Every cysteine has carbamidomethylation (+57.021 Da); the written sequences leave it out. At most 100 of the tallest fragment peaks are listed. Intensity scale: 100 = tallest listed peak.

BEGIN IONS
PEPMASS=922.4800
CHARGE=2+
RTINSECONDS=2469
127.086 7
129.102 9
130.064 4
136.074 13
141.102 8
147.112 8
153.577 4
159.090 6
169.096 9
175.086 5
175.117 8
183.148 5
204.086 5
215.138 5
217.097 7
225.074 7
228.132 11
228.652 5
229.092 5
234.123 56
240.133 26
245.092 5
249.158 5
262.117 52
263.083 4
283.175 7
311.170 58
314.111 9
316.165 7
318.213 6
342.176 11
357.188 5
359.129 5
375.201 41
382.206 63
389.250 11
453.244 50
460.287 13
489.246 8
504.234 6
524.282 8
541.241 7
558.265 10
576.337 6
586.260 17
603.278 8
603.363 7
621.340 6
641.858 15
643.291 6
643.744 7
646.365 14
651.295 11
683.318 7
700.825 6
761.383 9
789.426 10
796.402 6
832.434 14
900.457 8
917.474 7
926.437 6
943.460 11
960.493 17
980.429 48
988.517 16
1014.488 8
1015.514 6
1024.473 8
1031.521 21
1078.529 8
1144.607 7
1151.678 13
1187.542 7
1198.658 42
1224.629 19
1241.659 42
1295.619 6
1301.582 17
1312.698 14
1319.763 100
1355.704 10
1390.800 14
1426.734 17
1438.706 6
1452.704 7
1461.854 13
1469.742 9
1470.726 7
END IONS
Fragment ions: 147.11 -> y1 +K, 318.21 -> y2 +K(carb), 389.25 -> y3 +A, 460.29 -> y4 +A, 646.37 -> y5 +W, 761.38 -> y6 +D, 832.43 -> y7 +A, 960.49 -> y8 +Q, 1031.52 -> y9 +A, 1144.61 -> y10 +L, 1241.66 -> y11 +P, 621.34 -> y11²⁺, 1355.70 -> y12 +N, 1469.74 -> y13 +N, 262.12 -> b2 +NF, 375.20 -> b3 +I, 489.25 -> b4 +N, 129.10 -> y1-H2O, 943.46 -> y8-NH3, 1014.49 -> y9-NH3, 1224.63 -> y11-NH3, 1452.70 -> y13-NH3, 245.09 -> b2-NH3, 357.19 -> b3-H2O, 586.26 -> b5-NH3, 683.32 -> b6-NH3, 796.40 -> b7-NH3, 234.12 -> a2, 342.18 -> int INN, 159.09 -> immonium W
Top candidate: NFINNPLAQADWAAK(carb)K
ID confidence: probable
Chemical formula: C83H126N24O24
Calculated monoisotopic mass: 1842.9377 Da
Error: +4.2 ppm
Explained intensity: 36%
Organism: Canis lupus
Order not shown by the fragments: N1-F2

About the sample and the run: Organism: Canis lupus lupus. Sample conditions: material: periodontal ligament stem cells. Protein digestion was performed with trypsin. Acquisition instrument: Q Exactive.